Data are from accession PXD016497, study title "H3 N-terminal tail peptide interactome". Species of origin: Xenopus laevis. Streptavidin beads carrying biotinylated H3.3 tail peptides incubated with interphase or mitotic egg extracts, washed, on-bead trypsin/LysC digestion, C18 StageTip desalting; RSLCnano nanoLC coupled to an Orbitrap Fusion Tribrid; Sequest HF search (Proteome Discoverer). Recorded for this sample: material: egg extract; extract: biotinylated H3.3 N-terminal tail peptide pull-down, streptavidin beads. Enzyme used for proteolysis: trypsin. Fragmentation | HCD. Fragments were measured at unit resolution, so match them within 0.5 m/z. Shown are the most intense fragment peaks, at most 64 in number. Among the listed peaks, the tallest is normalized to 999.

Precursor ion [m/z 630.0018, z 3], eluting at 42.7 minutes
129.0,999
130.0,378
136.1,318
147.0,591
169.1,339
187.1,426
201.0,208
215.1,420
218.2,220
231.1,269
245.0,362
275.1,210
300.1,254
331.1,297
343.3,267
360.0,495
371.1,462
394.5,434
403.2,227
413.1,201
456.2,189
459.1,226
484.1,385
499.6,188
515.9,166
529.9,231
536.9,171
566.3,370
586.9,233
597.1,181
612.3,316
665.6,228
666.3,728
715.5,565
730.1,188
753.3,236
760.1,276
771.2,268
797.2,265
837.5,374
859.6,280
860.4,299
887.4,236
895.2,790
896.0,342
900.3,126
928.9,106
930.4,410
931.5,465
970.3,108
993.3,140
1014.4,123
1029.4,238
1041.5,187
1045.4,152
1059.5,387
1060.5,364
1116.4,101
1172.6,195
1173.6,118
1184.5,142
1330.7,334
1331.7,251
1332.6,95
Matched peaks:
y1-H2O: 129.0
y1: 147.0
a2: 187.1
b2: 215.1
y2: 275.1
y3: 403.2
b4: 459.1
y10 2+: 586.9
b6-H2O or y16 3+: 597.1
y12 2+: 666.3
y13 2+: 715.5
y15 2+: 837.5
y16 2+: 895.2
y8: 930.4
y9: 1059.5
y10: 1172.6
y10 13C: 1173.6
y12: 1330.7
y12 13C: 1331.7
Potential peptides:
#1 VDDEVGTIEGLEEVKKK (99%)
Modified residues: none | Precursor mass error: -0.1 ppm | Bond coverage: 10 of 16 | Protein's organism: Xenopus laevis | Neutral mass: 1886.984 Da | Order not fixed by the main ion series: D3-E4, G6-T7, G10-V14